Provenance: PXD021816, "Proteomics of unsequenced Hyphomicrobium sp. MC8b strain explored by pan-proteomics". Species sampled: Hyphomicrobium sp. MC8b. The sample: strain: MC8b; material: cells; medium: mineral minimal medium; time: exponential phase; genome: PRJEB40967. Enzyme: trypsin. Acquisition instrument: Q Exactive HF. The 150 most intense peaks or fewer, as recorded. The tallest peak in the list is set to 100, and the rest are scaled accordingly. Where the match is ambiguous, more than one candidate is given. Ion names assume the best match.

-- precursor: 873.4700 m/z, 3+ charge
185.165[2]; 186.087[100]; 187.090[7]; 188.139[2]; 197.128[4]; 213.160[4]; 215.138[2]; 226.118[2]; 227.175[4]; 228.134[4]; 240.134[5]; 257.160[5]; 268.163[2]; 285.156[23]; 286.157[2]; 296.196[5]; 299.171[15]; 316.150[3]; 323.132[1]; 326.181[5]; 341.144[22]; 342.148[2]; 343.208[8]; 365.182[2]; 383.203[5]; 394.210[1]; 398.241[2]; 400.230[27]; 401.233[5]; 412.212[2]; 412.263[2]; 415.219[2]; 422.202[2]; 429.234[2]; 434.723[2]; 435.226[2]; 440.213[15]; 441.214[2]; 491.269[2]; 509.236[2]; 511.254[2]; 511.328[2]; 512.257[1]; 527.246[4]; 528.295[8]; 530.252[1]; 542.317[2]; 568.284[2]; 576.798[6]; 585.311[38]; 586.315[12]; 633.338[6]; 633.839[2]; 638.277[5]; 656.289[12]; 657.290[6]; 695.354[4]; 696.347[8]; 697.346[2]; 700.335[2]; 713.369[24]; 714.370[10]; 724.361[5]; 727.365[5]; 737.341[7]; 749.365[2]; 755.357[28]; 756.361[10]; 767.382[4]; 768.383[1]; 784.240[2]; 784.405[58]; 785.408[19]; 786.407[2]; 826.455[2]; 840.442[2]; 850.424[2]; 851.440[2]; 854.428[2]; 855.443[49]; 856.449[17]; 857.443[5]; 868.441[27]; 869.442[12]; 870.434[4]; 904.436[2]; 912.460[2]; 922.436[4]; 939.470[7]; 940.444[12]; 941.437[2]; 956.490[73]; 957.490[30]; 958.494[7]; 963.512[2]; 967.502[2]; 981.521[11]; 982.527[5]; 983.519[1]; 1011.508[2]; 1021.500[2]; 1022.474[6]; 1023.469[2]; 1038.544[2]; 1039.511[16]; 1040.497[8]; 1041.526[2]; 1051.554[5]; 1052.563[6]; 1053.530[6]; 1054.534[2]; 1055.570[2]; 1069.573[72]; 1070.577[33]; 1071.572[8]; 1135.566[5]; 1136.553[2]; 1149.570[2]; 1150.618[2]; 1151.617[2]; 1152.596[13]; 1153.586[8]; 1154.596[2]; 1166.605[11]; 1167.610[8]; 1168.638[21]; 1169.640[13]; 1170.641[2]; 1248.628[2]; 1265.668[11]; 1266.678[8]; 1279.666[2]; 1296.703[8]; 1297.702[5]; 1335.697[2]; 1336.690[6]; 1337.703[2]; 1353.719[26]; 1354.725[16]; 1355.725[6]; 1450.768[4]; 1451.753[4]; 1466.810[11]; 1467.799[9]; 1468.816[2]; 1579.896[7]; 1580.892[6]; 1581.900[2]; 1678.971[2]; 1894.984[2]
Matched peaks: 186.087 -> b2+; 956.490 -> y10+; 1069.573 -> y11+; 784.405 -> y8+; 855.443 -> y9+; 585.311 -> y6+; 1070.577 -> y11+ 13C; 957.490 -> y10+ 13C; 400.230 -> y4+; 1353.719 -> y14+; 713.369 -> y7+; 285.156 -> b3+; 341.144 -> int PAGD; 1168.638 -> y12+; 785.408 -> y8+ 13C; 856.449 -> y9+ 13C; 1354.725 -> y14+ 13C; 1039.511 -> b11+; 440.213 -> int PAGDV; 299.171 -> int LGQ; 1152.596 -> b12+; 1169.640 -> y12+ 13C; 940.444 -> b10+; 586.315 -> y6+ 13C; 1466.810 -> y15+; 1265.668 -> b13+; 714.370 -> y7+ 13C; 1071.572 -> y11+ 13C2; 1296.703 -> y13+; 528.295 -> y5+; 696.347 -> y7-NH3+; 343.208 -> y3+; 1266.678 -> b13+ 13C; 1579.896 -> y16+; 939.470 -> y10-NH3+; 187.090 -> b2+ 13C; 958.494 -> y10+ 13C2; 1580.892 -> y16+ 13C; 1336.690 -> y14-NH3+; 1022.474 -> b11-NH3+; 1355.725 -> y14+ 13C2; 383.203 -> y4-NH3+; 1297.702 -> y13+ 13C; 724.361 -> b8+; 401.233 -> y4+ 13C; 257.160 -> a3+; 1051.554 -> y11-H2O+; 1135.566 -> b12-NH3+; 326.181 -> y3-NH3+; 213.160 -> int VI; 527.246 -> int PAGDVS; 227.175 -> int IL; 767.382 -> y8-NH3+; 197.128 -> int VP; 1450.768 -> b15+; 922.436 -> b10-H2O+; 228.134 -> int QV; 316.150 -> int VSE; 1335.697 -> y14-H2O+; 185.165 -> int VI-CO; 398.241 -> int LGQV; 568.284 -> y6-NH3+; 786.407 -> y8+ 13C2; 268.163 -> int VPA; 441.214 -> int PAGDV 13C; 1279.666 -> y13-NH3+; 1581.900 -> y16+ 13C2; 342.148 -> int PAGD 13C; 226.118 -> int PAG; 1151.617 -> y12-NH3+; 215.138 -> int LT; 697.346 -> y7-NH3+ 13C; 1337.703 -> y14-NH3+ 13C; 286.157 -> b3+ 13C; 365.182 -> b4-NH3+; 1678.971 -> y17+; 415.219 -> int VSEV; 1021.500 -> b11-H2O+; 1011.508 -> a11+; 1023.469 -> b11-NH3+ 13C; 1170.641 -> y12+ 13C2; 429.234 -> int SEVI; 768.383 -> y8-NH3+ 13C
Putative peptide: ANVPAGDVSEVILGQVLTAAQGQGPAR 0.99
PTMs: none
Calculated mass: 2617.3824 Da
Intensity explained: 77%
Bonds covered: 18 of 26
Protein match: Beta-ketothiolase (SAMN04488557_2762, A0A1I7NQC3)
Order not fixed by the main ion series: A1-N2, P4-V8, S9-E10, P25-R27